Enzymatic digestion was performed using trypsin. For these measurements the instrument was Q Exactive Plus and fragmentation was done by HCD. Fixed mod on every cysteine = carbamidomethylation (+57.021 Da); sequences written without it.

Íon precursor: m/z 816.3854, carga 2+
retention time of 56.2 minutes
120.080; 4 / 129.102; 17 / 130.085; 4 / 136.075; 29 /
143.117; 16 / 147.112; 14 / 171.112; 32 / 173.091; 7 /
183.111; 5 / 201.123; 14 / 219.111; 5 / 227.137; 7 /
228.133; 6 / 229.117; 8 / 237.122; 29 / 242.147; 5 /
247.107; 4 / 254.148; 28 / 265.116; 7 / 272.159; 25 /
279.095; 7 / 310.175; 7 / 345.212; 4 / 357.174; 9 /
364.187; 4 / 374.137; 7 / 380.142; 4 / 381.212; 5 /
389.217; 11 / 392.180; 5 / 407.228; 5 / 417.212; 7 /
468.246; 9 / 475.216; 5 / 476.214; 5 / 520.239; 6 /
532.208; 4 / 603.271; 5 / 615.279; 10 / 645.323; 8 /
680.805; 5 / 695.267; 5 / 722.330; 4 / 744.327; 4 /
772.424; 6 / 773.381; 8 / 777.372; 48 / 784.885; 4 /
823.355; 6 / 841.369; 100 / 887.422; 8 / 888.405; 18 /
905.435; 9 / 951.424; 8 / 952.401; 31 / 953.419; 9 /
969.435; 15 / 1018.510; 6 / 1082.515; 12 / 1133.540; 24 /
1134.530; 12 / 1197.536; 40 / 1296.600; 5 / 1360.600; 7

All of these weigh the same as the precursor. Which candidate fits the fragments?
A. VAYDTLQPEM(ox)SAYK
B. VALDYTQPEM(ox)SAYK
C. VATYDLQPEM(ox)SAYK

C (VATYDLQPEM(ox)SAYK).

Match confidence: secure, 99%
Annotation:
129.10	y1-H2O+
130.09	y1-NH3+
136.08	imm(Y)
143.12	a2+
147.11	y1+
171.11	b2+
173.09	internal-AT
201.12	internal-DL-CO
229.12	internal-DL
237.12	internal-TY-CO
242.15	internal-LQ
247.11	internal-TY-H2O
254.15	b3-H2O+
265.12	internal-TY
272.16	b3+
279.10	internal-YD
310.18	y2+
357.17	internal-DLQ
364.19	y3-NH3+
374.14	internal-PEM(ox)
380.14	internal-TYD
381.21	y3+
392.18	internal-YDL
417.21	b4-H2O+
468.25	y4+
476.21	y8-H2O++
520.24	internal-YDLQ
532.21	internal-PEM(ox)SA
615.28	y5+
645.32	b6-H2O+
680.81	y11++
695.27	internal-PEM(ox)SAY
722.33	y12-H2O++
744.33	y6+
773.38	b7-H2O+
777.37	y7-CH4SO+
823.36	y7-H2O+
841.37	y7+
905.44	y8-CH4SO+
951.42	y8-H2O+
952.40	y8-NH3+
969.44	y8+
1018.51	y9-CH4SO+
1082.52	y9+
1133.54	y10-CH4SO+
1197.54	y10+
1296.60	y11-CH4SO+
1360.60	y11+